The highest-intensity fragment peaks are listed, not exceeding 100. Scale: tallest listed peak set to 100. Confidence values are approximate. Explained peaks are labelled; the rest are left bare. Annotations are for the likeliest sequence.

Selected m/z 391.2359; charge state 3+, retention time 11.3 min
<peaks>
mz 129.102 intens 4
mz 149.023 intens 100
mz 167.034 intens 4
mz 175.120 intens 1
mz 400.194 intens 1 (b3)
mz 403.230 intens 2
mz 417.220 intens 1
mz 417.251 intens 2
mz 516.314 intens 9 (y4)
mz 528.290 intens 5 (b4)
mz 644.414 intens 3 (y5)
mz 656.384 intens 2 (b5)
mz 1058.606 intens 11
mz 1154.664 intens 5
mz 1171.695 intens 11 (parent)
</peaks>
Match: RENKKVERL, strong
Share of listed intensity explained: 19%
Bonds covered: 3 of 8
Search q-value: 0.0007
Order taken from the database: R1-N3, V6-L9

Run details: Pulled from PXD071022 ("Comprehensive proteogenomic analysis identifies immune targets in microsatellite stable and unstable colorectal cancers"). Sample from Homo sapiens. The sample: material: primary tumor tissue (colon); clinical group: colorectal adenocarcinoma; extract: HLA class I peptides (W6/32 immunoprecipitation). There was no protease digestion in this experiment. These spectra were measured on Orbitrap Ascend.